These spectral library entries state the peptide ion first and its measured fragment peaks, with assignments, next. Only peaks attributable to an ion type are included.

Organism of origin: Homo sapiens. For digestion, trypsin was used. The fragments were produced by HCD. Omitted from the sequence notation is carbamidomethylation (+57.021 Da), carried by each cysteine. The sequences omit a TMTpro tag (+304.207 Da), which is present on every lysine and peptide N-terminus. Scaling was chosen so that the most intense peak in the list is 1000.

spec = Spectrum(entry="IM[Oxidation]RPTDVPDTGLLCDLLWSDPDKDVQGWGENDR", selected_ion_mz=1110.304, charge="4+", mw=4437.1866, msms=[(159.0912, 191, "immonium W"), (175.1184, 333, "y1"), (305.2132, 123, "intact tag"), (389.1477, 182, "int LCD"), (390.3023, 203, "a1"), (404.1877, 89, "y3"), (517.7836, 214, "b6 2+"), (590.2504, 181, "y5"), (673.3574, 172, "b9 2+"), (752.3899, 136, "b11 2+"), (760.4146, 100, "int DPDK"), (776.3280, 84, "y6"), (804.4060, 247, "y11 2+"), (808.9342, 165, "b12 2+"), (833.3483, 244, "y7"), (865.4731, 104, "b13 2+"), (910.4449, 809, "y13 2+"), (910.9470, 1000, "y13 2+ M+1"), (961.4068, 132, "y8"), (970.5594, 157, "b6-CH4SO"), (1003.0031, 219, "b15 2+"), (1003.5040, 304, "b15 2+ M+1"), (1011.4727, 105, "y15 2+"), (1059.5447, 138, "b16 2+"), (1060.4760, 299, "y9"), (1104.5139, 125, "y16 2+"), (1116.0867, 105, "b17 2+"), (1116.5919, 158, "b7-NH3"), (1819.8889, 140, "y13")])
Match probability: 0.99

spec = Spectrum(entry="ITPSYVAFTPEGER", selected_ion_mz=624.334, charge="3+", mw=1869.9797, msms=[(120.0804, 302, "immonium F"), (136.0751, 1000, "immonium Y"), (158.0919, 52, "y1-NH3"), (171.1124, 31, "int VA"), (175.1184, 158, "y1"), (191.1174, 44, "int AF-CO"), (199.1072, 63, "int TP"), (219.1121, 40, "int AF"), (227.1020, 57, "int PE"), (249.1225, 29, "int FT"), (284.1230, 38, "int PEG"), (294.1422, 67, "y5 2+"), (305.2129, 123, "intact tag"), (320.1596, 28, "int AFT"), (344.1557, 31, "y3-NH3"), (361.1820, 137, "y3"), (390.3021, 78, "a1"), (413.1646, 31, "int PEGE"), (418.2968, 224, "b1"), (490.2235, 47, "y4"), (501.3340, 56, "b2-H2O"), (519.3441, 406, "b2"), (570.2488, 90, "y5-NH3"), (587.2757, 415, "y5"), (675.4333, 52, "a4"), (685.4177, 391, "b4-H2O"), (688.3231, 172, "y6"), (703.4281, 399, "b4"), (817.3808, 47, "y7-H2O"), (835.3909, 311, "y7"), (838.4977, 117, "a5"), (848.4799, 80, "b5-H2O"), (866.4905, 467, "b5"), (888.4169, 53, "y8-H2O"), (906.4277, 368, "y8"), (965.5590, 47, "b6"), (1005.4952, 77, "y9"), (1036.5950, 47, "b7")])
Match probability: 0.99